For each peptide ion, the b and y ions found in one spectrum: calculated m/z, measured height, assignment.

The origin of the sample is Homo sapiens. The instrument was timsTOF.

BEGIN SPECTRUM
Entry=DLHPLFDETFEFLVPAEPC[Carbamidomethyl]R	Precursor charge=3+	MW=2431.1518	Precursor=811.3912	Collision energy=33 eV
365.171 253 "y6++",
366.177 123 "b3",
414.705 245 "y7++",
432.202 188 "y3",
534.753 198 "b9++",
544.781 105 "y9++",
561.245 108 "y4",
608.288 167 "b10++",
632.282 142 "y5",
672.809 210 "b11++",
682.837 216 "y11++",
723.382 61 "b6",
729.335 999 "y6",
733.361 75 "y12++",
746.343 186 "b12++",
797.882 106 "y13++",
802.885 241 "b13++",
828.403 103 "y7",
838.409 80 "b7",
852.419 118 "b14++",
941.487 49 "y8",
967.452 114 "b8",
1049.512 62 "b18++",
1068.500 109 "b9",
1088.556 142 "y9",
1215.568 92 "b10",
1217.598 77 "y10",
1344.611 105 "b11",
1491.679 55 "b12",
1604.763 137 "b13"
END SPECTRUM

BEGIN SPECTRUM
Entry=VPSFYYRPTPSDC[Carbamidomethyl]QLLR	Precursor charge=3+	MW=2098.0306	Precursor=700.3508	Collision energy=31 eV
284.160 464 "b3",
457.232 518 "b7++",
494.748 761 "y8++",
594.292 380 "b5",
689.376 595 "y5",
753.380 589 "y12++",
834.912 357 "y13++",
906.425 648 "b15++",
951.962 999 "y15++",
988.488 357 "y8",
1000.488 446 "y16++",
1089.536 232 "y9"
END SPECTRUM

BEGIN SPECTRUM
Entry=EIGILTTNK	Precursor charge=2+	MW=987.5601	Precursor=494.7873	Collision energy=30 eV
243.134 292 "b2",
261.156 343 "y2",
300.155 251 "b3",
362.203 128 "y3",
413.239 241 "b4",
463.251 475 "y4",
576.335 794 "y5",
627.371 171 "b6",
689.419 140 "y6",
728.419 205 "b7",
746.441 999 "y7",
842.462 125 "b8",
859.525 169 "y8"
END SPECTRUM

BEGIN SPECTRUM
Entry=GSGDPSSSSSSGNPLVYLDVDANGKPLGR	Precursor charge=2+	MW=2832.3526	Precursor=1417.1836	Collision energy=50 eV
442.277 678 "y4",
812.474 669 "y8",
927.501 617 "y9",
1107.418 999 "b13",
1416.624 686 "b16",
1417.743 573 "y13"
END SPECTRUM